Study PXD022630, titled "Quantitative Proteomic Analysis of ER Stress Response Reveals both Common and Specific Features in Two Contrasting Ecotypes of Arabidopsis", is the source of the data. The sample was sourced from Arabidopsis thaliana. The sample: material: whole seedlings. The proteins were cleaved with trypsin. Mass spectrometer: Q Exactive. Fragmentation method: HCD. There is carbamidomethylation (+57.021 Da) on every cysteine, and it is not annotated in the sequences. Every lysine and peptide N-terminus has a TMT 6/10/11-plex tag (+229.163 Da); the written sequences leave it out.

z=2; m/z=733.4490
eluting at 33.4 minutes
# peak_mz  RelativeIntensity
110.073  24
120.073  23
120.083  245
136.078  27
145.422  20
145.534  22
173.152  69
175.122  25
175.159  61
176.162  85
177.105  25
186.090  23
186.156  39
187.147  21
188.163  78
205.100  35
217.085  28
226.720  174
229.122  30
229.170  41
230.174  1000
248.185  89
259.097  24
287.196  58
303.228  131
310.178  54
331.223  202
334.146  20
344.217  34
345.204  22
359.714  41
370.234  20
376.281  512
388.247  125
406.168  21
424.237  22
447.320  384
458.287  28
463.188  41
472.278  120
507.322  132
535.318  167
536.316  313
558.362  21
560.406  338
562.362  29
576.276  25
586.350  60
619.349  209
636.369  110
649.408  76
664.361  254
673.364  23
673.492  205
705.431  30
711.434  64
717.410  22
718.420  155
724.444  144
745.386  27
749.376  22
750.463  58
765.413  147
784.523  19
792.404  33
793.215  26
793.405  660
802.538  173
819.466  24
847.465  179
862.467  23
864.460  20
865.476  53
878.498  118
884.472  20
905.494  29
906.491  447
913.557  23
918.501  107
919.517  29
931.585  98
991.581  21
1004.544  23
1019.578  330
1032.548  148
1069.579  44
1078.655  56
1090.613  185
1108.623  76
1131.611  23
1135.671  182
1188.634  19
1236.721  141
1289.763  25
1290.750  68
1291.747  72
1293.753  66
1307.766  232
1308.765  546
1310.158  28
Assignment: TGFEEILAK [confident]
PTMs: only the fixed ones
Calculated mass: 1464.8594 Da
Error: +16.4 ppm
Cleavages seen: 8 of 8
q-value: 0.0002
Measured neutral mass: 1464.883 Da
What each peak is:
120.083 imm. F
177.105 internal GF-CO
205.100 internal GF
230.174 tag ion
259.097 internal EE
303.228 a1
331.223 b1
334.146 internal GFE
370.234 b2-H2O
376.281 y1
388.247 b2
406.168 internal FEE
447.320 y2
463.188 internal GFEE
507.322 a3
535.318 b3
560.406 y3
636.369 a4
664.361 b4
673.492 y4
724.444 parent-H2O²⁺
765.413 a5
784.523 y5-H2O
793.405 b5
802.538 y5
878.498 a6
906.491 b6
931.585 y6
991.581 a7
1019.578 b7
1078.655 y7
1090.613 b8
1135.671 y8
Another precursor seems to contribute: NQFVEANVGFDTICK (3+), giving b2 472.278, y2 536.316, b3 619.349, y3 649.408, b4 718.420, b5 847.465, y5 865.476, b6 918.501, b7 1032.548, y7 1069.579, b8 1131.611, b9 1188.634